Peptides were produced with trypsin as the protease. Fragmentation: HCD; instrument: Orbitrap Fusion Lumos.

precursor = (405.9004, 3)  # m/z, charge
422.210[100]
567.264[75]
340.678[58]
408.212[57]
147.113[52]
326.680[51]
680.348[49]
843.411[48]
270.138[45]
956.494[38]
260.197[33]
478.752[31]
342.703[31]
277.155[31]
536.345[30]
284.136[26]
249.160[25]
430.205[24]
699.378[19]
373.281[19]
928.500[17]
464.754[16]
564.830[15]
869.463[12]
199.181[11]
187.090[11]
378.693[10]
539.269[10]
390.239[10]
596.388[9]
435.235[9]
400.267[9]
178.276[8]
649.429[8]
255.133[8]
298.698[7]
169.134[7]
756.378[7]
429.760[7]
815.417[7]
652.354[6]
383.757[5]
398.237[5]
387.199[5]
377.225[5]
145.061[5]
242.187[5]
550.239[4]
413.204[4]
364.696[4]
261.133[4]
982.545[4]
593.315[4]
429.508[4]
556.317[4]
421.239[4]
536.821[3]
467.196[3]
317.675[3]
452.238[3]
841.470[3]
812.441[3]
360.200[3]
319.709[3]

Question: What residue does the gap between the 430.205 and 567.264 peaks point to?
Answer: The spacing comes out at 137.059. That corresponds to histidine (H), residue mass 137.059.

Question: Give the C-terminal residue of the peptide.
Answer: K = lysine.

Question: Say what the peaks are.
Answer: 145.061 (b2) | 147.113 (y1) | 242.187 (y2-H2O) | 249.160 (int LY-CO) | 260.197 (y2) | 277.155 (int LY) | 284.136 (b5(2+)) | 340.678 (b6(2+)) | 373.281 (y3) | 390.239 (int LYL) | 413.204 (b7-H2O(2+)) | 422.210 (b7(2+)) | 430.205 (b4) | 478.752 (b8(2+)) | 536.345 (y4) | 539.269 (a5) | 550.239 (b5-NH3) | 556.317 (y9-NH3(2+)) | 564.830 (y9(2+)) | 567.264 (b5) | 649.429 (y5) | 652.354 (a6) | 680.348 (b6) | 815.417 (a7) | 843.411 (b7) | 928.500 (a8) | 956.494 (b8)

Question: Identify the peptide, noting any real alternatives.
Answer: SGERHLYLIK
Match confidence: 0.99
Other candidates: none close

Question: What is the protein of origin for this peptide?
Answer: General transcription factor 3C polypeptide 3 (GTF3C3, Q9Y5Q9, Homo sapiens), residues 581 to 590 (not unique: other genes encoding it, 1).

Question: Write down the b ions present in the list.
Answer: b2, b4, b5, b6, b7 and b8.

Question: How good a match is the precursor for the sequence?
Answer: That is an error of +1.8 ppm, since the calculated m/z is 405.8997.